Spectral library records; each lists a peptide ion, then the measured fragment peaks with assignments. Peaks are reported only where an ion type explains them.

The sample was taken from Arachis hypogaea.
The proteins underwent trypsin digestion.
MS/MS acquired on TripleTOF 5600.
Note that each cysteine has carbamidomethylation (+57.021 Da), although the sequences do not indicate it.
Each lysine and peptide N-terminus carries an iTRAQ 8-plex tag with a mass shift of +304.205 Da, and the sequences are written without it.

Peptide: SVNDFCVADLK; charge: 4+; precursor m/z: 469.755
133.0422[0.33] (imm(C(cam))), 171.1127[0.05] (int(VA)),
202.0826[0.06] (int(ND-CO)), 230.0765[0.19] (int(ND)),
232.1107[0.37] (int(CV-CO)), 260.1064[0.10] (int(CV)),
286.1378[0.05] (int(VAD)), 308.1056[0.06] (int(FC)),
329.1462[0.06] (int(VND)), 364.2458[0.07] (a1+),
377.1458[0.11] (int(NDF)), 392.2416[0.80] (b1+),
423.1329[0.04] (int(DFC)), 446.1703[0.11] (int(CVAD)),
451.3141[0.92] (y1+), 463.3141[0.08] (a2+),
473.2992[0.13] (b2-H2O+), 491.3116[0.34] (b2+),
564.4005[0.30] (y2+), 605.3557[0.24] (b3+),
679.4282[0.20] (y3+), 703.3568[0.08] (b4-NH3+),
720.3805[1.00] (b4+), 750.4619[0.20] (y4+),
839.4583[0.05] (a5+), 849.5361[0.04] (y5+),
867.4513[0.25] (b5+), 1027.4803[0.08] (b6+)
Match confidence: 0.99

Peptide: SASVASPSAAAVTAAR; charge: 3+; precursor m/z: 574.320
175.1193[0.39] (y1+), 305.2091[0.53] (cleaved tag),
392.2405[0.44] (b1+), 445.2671[0.21] (b2-H2O+),
457.7537[0.26] (y10++), 517.3041[0.24] (y5+),
550.3083[1.00] (b3+), 588.3455[0.77] (y6+),
659.3856[0.56] (y7+), 702.4114[0.21] (b5-H2O+),
720.4268[0.85] (b5+), 730.4243[0.49] (y8+),
789.4346[0.28] (b6-H2O+), 807.4367[0.52] (b6+),
817.4365[0.49] (y9+), 914.5020[0.29] (y10+),
973.5332[0.28] (b8-H2O+)
Match confidence: 0.99

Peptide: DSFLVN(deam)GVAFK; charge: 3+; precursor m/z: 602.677
157.0957[0.09] (int(GV)), 272.1229[0.13] (int(VN(deam)G)),
305.2088[0.21] (cleaved tag), 420.2377[0.62] (b1+),
451.3164[0.77] (y1+), 479.2706[0.09] (a2+),
489.2578[0.19] (b2-H2O+), 507.2693[0.70] (b2+),
598.3787[0.34] (y2+), 626.3450[0.52] (a3+),
636.3190[0.32] (b3-H2O+), 654.3347[1.00] (b3+),
669.4188[0.38] (y3+), 767.4194[0.88] (b4+),
825.5186[0.11] (y5+), 866.4875[0.16] (b5+),
940.5258[0.12] (y6+), 1038.5247[0.17] (b7+)
Match confidence: 0.98

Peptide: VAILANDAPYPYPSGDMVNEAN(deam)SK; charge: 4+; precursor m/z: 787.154
136.0750[0.39] (imm(Y)), 301.1129[0.23] (int(AND)),
357.1426[0.43] (int(PSGD)), 404.2749[0.49] (b1+),
451.3221[0.60] (y1+), 475.3089[0.76] (b2+),
538.3518[0.36] (y2+), 560.4060[0.17] (a3+),
588.3986[1.00] (b3+), 635.3682[0.14] (y3-H2O+),
653.3737[0.54] (y3+), 701.4987[0.47] (b4+),
724.4057[0.38] (y4+), 772.5170[0.16] (b5+),
967.5169[0.24] (y6+), 1001.5923[0.21] (b7+),
1037.4983[0.13] (y16++), 1072.6296[0.53] (b8+),
1332.7271[0.13] (b10+), 1553.7400[0.26] (y12+)
Match confidence: 0.98

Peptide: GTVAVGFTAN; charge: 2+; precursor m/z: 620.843
133.0622[0.32] (y1+), 204.0955[0.23] (y2+),
305.2108[0.47] (cleaved tag), 306.1451[0.19] (int(GFT)),
362.2342[0.22] (b1+), 377.1815[0.17] (int(GFTA)),
445.2769[0.22] (b2-H2O+), 463.2810[0.56] (b2+),
562.3597[0.30] (b3+), 633.3856[1.00] (b4+),
732.4668[0.43] (b5+), 789.4699[0.45] (b6+),
936.5637[0.49] (b7+)
Match confidence: 0.99